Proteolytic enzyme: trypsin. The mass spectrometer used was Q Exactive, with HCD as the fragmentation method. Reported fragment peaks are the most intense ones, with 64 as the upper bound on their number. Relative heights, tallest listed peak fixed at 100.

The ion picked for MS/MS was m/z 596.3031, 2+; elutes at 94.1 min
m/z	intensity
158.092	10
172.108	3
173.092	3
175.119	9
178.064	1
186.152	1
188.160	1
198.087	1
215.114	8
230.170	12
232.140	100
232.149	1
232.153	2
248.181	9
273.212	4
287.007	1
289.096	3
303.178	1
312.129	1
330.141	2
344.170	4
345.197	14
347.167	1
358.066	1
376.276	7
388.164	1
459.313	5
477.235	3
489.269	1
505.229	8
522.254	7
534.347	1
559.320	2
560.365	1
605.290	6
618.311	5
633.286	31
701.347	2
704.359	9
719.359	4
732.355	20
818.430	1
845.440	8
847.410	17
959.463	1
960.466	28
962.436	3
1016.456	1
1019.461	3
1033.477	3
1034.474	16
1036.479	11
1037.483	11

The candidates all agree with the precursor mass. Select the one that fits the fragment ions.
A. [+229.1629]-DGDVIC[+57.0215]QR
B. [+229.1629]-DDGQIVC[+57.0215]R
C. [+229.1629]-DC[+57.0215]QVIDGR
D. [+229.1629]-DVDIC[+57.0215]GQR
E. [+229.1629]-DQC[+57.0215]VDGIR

C fits best. b and y ion matches: 4 for A, 3 for B, 11 for C, 4 for D and 7 for E.

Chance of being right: 99%
Interpreted peaks: 175.12 y1, 232.14 y2, 347.17 y3, 559.32 y5, 847.41 y7, 345.20 b1, 505.23 b2, 633.29 b3, 732.36 b4, 845.44 b5, 960.47 b6, 158.09 y1-17, 215.11 y2-17, 330.14 y3-17, 477.24 a2, 605.29 a3, 704.36 a4, 289.10 int(C[+57.0215]Q), 388.16 int(C[+57.0215]QV), 230.17 intact tag